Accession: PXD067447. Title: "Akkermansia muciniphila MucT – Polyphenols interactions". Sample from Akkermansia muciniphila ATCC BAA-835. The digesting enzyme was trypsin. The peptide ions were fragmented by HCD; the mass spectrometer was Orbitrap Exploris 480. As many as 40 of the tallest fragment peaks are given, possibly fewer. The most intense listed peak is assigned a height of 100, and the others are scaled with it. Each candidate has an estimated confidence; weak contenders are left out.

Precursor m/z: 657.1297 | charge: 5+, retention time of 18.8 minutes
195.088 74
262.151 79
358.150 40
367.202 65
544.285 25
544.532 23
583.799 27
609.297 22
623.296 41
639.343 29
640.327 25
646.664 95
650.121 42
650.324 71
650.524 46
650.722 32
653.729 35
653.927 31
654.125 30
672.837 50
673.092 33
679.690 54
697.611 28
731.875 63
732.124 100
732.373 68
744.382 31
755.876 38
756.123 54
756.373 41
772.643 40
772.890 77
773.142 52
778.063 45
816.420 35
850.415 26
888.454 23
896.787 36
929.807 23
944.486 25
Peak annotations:
- 262.151: y2
- 367.202: y6^2
- 646.664: y17^3
- 679.690: y18^3
- 744.382: y20^3
- 778.063: y21^3
- 896.787: y25^3
- 929.807: y26^3
- 195.088: b2
- 358.150: b3
- 623.296: b12^2
- 850.415: b24^3
- 653.729: prec-17^5
- 653.927: prec-17^5 iso1
- 654.125: prec-17^5 iso2
Putative peptide: GHYHVGEGITGHVAETGRPHVIEDISRDSR
Estimated probability: 90%
Also possible: none found
PTMs: none
Calculated mass: 3280.6086 Da
Share of listed intensity explained: 40%
Bonds covered: 10 of 29
Taxon: Akkermansia muciniphila
Neutral mass: 3280.612 Da
Order not fixed by the main ion series: G1-H2, G6-I9, G11-H12, A14-D24, I25-D28, S29-R30